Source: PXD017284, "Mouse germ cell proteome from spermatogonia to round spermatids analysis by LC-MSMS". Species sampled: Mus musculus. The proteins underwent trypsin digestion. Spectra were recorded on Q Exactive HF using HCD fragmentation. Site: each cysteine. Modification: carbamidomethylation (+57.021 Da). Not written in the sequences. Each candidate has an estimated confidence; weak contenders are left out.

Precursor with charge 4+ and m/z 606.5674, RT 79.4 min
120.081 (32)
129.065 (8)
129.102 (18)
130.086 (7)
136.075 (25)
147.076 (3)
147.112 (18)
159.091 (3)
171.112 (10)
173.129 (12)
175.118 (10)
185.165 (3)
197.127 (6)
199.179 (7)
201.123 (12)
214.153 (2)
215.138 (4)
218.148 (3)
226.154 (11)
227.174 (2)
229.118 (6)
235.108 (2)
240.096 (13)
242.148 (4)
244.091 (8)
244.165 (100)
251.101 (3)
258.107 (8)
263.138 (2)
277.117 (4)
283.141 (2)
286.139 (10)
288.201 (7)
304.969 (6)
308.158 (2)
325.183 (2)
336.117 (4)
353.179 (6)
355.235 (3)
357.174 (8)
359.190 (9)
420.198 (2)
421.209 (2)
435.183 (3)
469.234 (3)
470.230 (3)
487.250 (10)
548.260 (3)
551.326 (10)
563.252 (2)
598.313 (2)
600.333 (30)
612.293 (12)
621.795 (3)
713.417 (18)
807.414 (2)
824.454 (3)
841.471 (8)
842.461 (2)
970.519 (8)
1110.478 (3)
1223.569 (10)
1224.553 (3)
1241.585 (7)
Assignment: IGDYVQQHGGVSLVEQLLQDPK
Reliability: 99%
Mass error: -3.6 ppm | Neutral mass: 2422.240 Da | Order not fixed by the main ion series: I1-G2, Y4-S12, L13-V14
Interpreted peaks: [(244.165, "y2"), (600.333, "y5"), (136.075, "immonium Y"), (129.102, "y1-H2O"), (147.112, "y1"), (713.417, "y6"), (240.096, "internal EQ-H2O"), (612.293, "b12-H2O^2+"), (201.123, "internal SL"), (173.129, "internal SL-CO"), (226.154, "y2-H2O"), (487.250, "y4"), (286.139, "b3"), (171.112, "b2"), (1223.569, "b12-H2O"), (359.190, "y3"), (970.519, "y8"), (841.471, "y7"), (258.107, "internal EQ"), (244.091, "internal QD"), (357.174, "internal VEQ"), (199.179, "internal LL-CO"), (1241.585, "b12"), (130.086, "y1-NH3"), (229.118, "internal VE"), (336.117, "internal GDY"), (242.148, "internal QL"), (1224.553, "b12-NH3"), (824.454, "y7-NH3"), (435.183, "internal GDYV"), (469.234, "y4-H2O"), (355.235, "internal QLL"), (227.174, "internal LL"), (214.153, "internal QL-CO"), (263.138, "internal YV")]